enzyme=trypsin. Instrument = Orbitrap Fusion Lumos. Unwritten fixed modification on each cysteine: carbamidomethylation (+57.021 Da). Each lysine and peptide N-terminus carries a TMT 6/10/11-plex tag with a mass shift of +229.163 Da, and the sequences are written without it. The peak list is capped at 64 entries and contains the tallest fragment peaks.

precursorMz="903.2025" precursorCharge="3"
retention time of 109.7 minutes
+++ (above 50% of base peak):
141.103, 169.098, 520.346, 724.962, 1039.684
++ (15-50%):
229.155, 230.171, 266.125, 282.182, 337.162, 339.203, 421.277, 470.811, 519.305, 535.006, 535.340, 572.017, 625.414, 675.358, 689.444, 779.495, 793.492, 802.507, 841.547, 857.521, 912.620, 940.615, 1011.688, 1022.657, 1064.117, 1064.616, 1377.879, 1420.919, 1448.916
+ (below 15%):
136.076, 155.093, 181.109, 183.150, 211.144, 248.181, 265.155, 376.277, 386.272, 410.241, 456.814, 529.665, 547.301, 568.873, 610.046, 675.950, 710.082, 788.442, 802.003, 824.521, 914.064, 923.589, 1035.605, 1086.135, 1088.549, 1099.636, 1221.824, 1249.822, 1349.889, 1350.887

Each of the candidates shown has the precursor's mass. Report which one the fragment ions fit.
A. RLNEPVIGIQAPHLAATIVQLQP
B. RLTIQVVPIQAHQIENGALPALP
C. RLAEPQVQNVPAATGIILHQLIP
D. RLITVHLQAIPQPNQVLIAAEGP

Selected: B, RLTIQVVPIQAHQIENGALPALP.

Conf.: 99%
Peak annotations: y2 at 229.155, b1 at 386.272, b5 at 841.547, b5^2+ at 421.277, b6 at 940.615, b6^2+ at 470.811, b7 at 1039.684, b7^2+ at 520.346, b8^2+ at 568.873, b9 at 1249.822, b9^2+ at 625.414, b10 at 1377.879, b10^2+ at 689.444, b11 at 1448.916, b11^2+ at 724.962, b12^2+ at 793.492, b13^2+ at 857.521, b14^2+ at 914.064, b16^2+ at 1035.605, b17^2+ at 1064.117, b18^2+ at 1099.636, y2-H2O at 211.144, y3-H2O at 282.182, b5-NH3 at 824.521, b6-NH3 at 923.589, b7-NH3 at 1022.657, a6 at 912.620, a7 at 1011.688, a9 at 1221.824, a10 at 1349.889, a11 at 1420.919, int. PA-CO at 141.103, int. PA at 169.098, int. HQ at 266.125, int. QAH at 337.162, int. PIQ at 339.203, int. PIQA at 410.241, int. PIQAH at 547.301, int. PIQAHQ at 675.358, cleaved tag at 230.171, b17^2+ isotope at 1064.616, a10 isotope at 1350.887